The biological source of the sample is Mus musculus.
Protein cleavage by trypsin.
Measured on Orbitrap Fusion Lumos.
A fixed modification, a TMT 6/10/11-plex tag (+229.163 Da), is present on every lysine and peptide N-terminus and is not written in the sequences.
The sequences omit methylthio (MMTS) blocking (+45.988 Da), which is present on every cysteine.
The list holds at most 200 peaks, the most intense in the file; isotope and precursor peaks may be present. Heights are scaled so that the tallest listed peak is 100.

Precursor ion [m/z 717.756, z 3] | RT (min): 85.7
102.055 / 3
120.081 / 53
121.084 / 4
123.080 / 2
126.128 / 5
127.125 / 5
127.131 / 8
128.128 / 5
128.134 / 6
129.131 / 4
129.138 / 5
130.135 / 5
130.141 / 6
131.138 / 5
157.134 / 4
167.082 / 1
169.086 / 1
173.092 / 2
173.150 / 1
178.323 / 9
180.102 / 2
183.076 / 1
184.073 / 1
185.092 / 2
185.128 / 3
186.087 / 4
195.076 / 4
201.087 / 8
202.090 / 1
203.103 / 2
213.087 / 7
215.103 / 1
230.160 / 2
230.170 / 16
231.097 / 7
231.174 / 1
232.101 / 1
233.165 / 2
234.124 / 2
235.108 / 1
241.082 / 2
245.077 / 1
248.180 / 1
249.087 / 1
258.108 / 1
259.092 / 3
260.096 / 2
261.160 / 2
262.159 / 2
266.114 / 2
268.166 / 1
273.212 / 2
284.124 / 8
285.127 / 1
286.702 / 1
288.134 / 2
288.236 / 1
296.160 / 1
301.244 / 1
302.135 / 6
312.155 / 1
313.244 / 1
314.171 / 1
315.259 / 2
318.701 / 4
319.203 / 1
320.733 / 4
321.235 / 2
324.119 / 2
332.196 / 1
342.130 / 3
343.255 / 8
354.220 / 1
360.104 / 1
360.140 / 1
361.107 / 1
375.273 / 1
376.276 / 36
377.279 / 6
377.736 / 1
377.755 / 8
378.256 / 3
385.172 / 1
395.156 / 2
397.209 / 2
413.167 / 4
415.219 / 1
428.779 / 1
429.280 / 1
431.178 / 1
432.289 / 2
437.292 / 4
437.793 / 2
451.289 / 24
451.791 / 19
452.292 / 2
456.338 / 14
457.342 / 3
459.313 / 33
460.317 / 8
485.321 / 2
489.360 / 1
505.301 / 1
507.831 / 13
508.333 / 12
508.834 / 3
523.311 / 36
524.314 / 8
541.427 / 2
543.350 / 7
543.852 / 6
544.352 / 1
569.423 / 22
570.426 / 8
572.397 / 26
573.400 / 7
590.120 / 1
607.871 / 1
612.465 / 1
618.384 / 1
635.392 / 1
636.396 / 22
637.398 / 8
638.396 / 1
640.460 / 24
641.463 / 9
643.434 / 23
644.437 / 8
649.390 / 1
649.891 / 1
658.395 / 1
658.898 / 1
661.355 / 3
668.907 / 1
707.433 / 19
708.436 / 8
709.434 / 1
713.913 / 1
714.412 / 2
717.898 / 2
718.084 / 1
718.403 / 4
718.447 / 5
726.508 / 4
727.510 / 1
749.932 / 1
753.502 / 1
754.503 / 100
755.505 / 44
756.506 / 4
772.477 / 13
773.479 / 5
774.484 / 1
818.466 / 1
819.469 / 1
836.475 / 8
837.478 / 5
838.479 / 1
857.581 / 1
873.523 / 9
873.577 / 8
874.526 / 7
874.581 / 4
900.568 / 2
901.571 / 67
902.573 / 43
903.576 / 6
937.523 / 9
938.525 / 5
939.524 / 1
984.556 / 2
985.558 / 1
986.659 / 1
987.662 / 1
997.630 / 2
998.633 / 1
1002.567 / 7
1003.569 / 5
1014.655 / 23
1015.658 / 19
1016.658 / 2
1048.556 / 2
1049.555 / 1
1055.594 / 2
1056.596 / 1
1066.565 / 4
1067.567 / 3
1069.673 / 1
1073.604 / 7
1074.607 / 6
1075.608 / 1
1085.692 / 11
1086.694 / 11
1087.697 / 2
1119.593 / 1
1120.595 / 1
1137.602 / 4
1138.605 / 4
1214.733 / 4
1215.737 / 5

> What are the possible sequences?
ILLANFLAQ[Deamidated]TEALM[Oxidation]K, very strong

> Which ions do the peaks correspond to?
102.055 -> imm E; 120.081 -> imm F; 121.084 -> imm F iso1; 126.128 -> reporter; 127.125 -> reporter; 127.131 -> reporter; 128.128 -> reporter; 128.134 -> reporter; 129.131 -> reporter; 129.138 -> reporter; 130.135 -> reporter; 130.141 -> reporter; 131.138 -> reporter; 157.134 -> int LA-CO; 173.092 -> int AQ[Deamidated]-CO; 185.128 -> int LA; 186.087 -> int AN; 201.087 -> int AQ[Deamidated]; 202.090 -> int AQ[Deamidated] iso1; 203.103 -> int Q[Deamidated]T-CO; 213.087 -> int Q[Deamidated]T-H2O; 230.160 -> y2-CH4SO^2; 230.170 -> tag ion; 231.097 -> int Q[Deamidated]T; 231.174 -> tag ion iso1; 232.101 -> int Q[Deamidated]T iso1; 233.165 -> int FL-CO; 261.160 -> int FL; 262.159 -> y2^2; 284.124 -> int AQ[Deamidated]T-H2O; 285.127 -> int AQ[Deamidated]T-H2O iso1; 286.702 -> y3-CH4SO^2; 302.135 -> int AQ[Deamidated]T; 314.171 -> int LAQ[Deamidated]; 315.259 -> a1; 318.701 -> y3^2; 319.203 -> y3^2 iso1; 332.196 -> int FLA; 342.130 -> int Q[Deamidated]TE-H2O; 343.255 -> b1; 354.220 -> y4^2; 360.140 -> int Q[Deamidated]TE; 376.276 -> y1; 377.279 -> y1 iso1; 415.219 -> int LAQ[Deamidated]T; 431.178 -> int AQ[Deamidated]TE; 456.338 -> b2; 457.342 -> b2 iso1; 459.313 -> y2-CH4SO; 460.317 -> y2-CH4SO iso1; 505.301 -> y2-H2O; 523.311 -> y2; 524.314 -> y2 iso1; 541.427 -> a3; 569.423 -> b3; 570.426 -> b3 iso1; 572.397 -> y3-CH4SO; 573.400 -> y3-CH4SO iso1; 612.465 -> a4; 618.384 -> y3-H2O; 636.396 -> y3; 637.398 -> y3 iso1; 640.460 -> b4; 641.463 -> b4 iso1; 643.434 -> y4-CH4SO; 644.437 -> y4-CH4SO iso1; 707.433 -> y4; 708.436 -> y4 iso1; 709.434 -> y4 iso2; 726.508 -> a5; 727.510 -> a5 iso1; 754.503 -> b5; 755.505 -> b5 iso1; 756.506 -> b5 iso2; 772.477 -> y5-CH4SO; 773.479 -> y5-CH4SO iso1; 774.484 -> y5-CH4SO iso2; 818.466 -> y5-H2O; 819.469 -> y5-H2O iso1; 836.475 -> y5; 837.478 -> y5 iso1; 838.479 -> y5 iso2; 873.523 -> y6-CH4SO; 873.577 -> a6; 874.526 -> y6-CH4SO iso1; 874.581 -> a6 iso1; 901.571 -> b6; 902.573 -> b6 iso1; 903.576 -> b6 iso2; 937.523 -> y6; 938.525 -> y6 iso1; 939.524 -> y6 iso2; 986.659 -> a7; 987.662 -> a7 iso1; 997.630 -> b7-NH3; 998.633 -> b7-NH3 iso1; 1002.567 -> y7-CH4SO; 1003.569 -> y7-CH4SO iso1; 1014.655 -> b7; 1015.658 -> b7 iso1; 1016.658 -> b7 iso2; 1048.556 -> y7-H2O; 1049.555 -> y7-H2O iso1; 1066.565 -> y7; 1067.567 -> y7 iso1; 1073.604 -> y8-CH4SO; 1074.607 -> y8-CH4SO iso1; 1075.608 -> y8-CH4SO iso2; 1085.692 -> b8; 1086.694 -> b8 iso1; 1087.697 -> b8 iso2; 1119.593 -> y8-H2O; 1120.595 -> y8-H2O iso1; 1137.602 -> y8; 1138.605 -> y8 iso1; 1214.733 -> b9; 1215.737 -> b9 iso1

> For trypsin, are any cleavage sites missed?
No.